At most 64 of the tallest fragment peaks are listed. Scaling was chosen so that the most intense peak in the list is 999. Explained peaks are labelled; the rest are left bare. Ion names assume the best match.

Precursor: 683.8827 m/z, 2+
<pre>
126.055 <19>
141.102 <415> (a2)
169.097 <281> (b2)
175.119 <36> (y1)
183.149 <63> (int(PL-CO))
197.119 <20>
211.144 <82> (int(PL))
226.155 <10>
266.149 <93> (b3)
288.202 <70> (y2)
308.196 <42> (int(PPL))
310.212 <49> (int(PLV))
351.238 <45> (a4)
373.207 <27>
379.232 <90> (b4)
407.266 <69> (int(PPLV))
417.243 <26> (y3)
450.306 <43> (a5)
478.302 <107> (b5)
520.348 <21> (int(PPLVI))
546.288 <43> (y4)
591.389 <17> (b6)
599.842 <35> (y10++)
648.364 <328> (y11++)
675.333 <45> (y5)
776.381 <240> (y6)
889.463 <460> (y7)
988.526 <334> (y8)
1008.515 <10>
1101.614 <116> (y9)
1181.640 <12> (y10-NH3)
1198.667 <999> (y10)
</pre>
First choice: APPLVITEEELR - 0.99
PTMs: none; Bonds covered: 11 of 11; Source protein: Ornithine aminotransferase (SMACR_02234, A0A8S8ZBE3); Organism: Sordaria macrospora; Measured neutral mass: 1365.751 Da; Peptide ends: one end was not made by the enzyme

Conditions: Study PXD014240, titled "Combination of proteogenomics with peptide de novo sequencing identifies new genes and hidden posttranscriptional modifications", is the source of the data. The origin of the sample is Sordaria macrospora. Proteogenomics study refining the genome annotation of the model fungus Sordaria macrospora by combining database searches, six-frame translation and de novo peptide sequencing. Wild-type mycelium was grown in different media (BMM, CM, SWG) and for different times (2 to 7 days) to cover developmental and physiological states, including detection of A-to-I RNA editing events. Experimental condition: strain: R19027 (wild type); genotype: wild type; genome: PRJNA391581; material: mycelium; time: 7 days; medium: BMM liquid medium; method: trypsin digestion, pH 8. The proteins had been digested by trypsin.